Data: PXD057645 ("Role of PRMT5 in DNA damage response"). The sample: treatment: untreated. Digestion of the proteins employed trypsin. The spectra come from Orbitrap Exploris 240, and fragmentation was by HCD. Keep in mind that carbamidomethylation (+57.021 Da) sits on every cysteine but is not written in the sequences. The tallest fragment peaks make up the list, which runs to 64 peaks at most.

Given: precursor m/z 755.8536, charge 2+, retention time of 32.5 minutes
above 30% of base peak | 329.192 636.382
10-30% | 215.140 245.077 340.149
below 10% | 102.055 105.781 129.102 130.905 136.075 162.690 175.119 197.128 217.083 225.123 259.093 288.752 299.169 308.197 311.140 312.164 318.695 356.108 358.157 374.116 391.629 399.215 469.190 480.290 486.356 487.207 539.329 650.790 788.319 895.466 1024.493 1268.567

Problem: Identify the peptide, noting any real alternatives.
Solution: ELDEEGSDPPLPGR
Reliability: very high, 99%

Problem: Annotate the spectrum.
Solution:
m/z 175.119: y1
m/z 329.192: y3
m/z 539.329: y5
m/z 636.382: y6
m/z 895.466: y9
m/z 1024.493: y10
m/z 1268.567: y12
m/z 358.157: b3
m/z 487.207: b4
m/z 312.164: y3-NH3
m/z 225.123: b2-H2O
m/z 340.149: b3-H2O
m/z 469.190: b4-H2O
m/z 102.055: a1
m/z 215.140: a2
m/z 217.083: int. DE-CO
m/z 245.077: int. DE
m/z 259.093: int. EE
m/z 308.197: int. PPL
m/z 356.108: int. DEE-H2O
m/z 374.116: int. DEE

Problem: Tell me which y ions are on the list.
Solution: y1, y3, y5, y6, y9, y10 and y12.

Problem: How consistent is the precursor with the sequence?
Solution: By calculation the m/z is 755.8546, which means an error of -1.4 ppm.